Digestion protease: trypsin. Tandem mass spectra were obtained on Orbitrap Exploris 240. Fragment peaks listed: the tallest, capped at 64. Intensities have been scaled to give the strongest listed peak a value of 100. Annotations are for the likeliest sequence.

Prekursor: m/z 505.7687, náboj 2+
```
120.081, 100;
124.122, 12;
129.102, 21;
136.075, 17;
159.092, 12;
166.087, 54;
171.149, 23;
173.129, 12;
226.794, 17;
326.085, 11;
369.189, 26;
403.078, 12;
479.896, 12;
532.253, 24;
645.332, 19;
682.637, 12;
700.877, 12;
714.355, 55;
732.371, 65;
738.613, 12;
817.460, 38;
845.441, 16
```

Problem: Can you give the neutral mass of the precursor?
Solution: 1009.523 Da, calculated as (m/z − 1.00728) × 2.

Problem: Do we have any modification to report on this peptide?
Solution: Modifications to report: none.

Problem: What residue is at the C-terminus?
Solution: Phenylalanine, F.

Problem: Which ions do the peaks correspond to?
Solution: y1 (166.087), b3 (369.189), b4 (532.253), b5 (645.332), b6 (732.371), b6-H2O (714.355), imm(F) (120.081), imm(Y) (136.075)

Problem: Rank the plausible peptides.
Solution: RPDYISIF, 95%

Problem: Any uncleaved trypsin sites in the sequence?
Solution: Missed cleavages: none.

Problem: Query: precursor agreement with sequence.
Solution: Referenced to the computed m/z of 505.7689, the error is -0.4 ppm.

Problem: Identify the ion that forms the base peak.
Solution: Identity of m/z 120.081: imm(F) - the immonium ion of phenylalanine.